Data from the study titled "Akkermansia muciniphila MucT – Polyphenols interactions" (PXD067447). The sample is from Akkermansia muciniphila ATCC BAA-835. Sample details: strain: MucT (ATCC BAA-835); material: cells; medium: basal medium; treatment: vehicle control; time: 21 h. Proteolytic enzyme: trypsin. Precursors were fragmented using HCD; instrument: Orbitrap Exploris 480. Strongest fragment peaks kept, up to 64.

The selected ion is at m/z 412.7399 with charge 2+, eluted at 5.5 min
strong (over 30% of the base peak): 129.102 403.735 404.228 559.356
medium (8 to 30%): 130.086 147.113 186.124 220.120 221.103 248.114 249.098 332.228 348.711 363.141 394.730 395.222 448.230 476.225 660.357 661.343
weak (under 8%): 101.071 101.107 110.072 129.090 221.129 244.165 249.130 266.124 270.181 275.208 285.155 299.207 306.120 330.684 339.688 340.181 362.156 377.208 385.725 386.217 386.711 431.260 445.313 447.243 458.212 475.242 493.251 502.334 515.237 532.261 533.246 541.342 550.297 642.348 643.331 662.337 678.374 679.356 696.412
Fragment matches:
ion	m/z
y1 +K	147.113
y2 +K	275.208
y3 +G	332.228
y4 +I	445.313
y5 +G	502.334
y6 +G	559.356
y7 +H	696.412
y7++	348.711
b2 +QH	266.124
b5 +GGI	493.251
b7 +GK	678.374
b7++	339.688
y1-H2O	129.102
y1-NH3	130.086
b2-H2O	248.114
b2-NH3	249.098
b3-NH3	306.120
b4-H2O	362.156
b4-NH3	363.141
b5-H2O	475.242
b5-NH3	476.225
b6-H2O	532.261
b6-NH3	533.246
b7-H2O	660.357
b7-NH3	661.343
b7-H2O++	330.684
a1	101.071
precursor-H2O++	403.735
precursor-NH3++	404.228
int(GK)	186.124
int(GGIG)	285.155
int(IGK)	299.207
K immonium	101.107
H immonium	110.072
Peptide candidates: {"QHGGIGKK": "very high"}
Chemical formula: C35H61N13O10
Precursor error: -1.4 ppm
Bond coverage: 7 of 7
Source protein: Small ribosomal subunit protein uS19 (rpsS, B2UMT6)
Observed mass: 823.465 Da
Order not shown by the fragments: none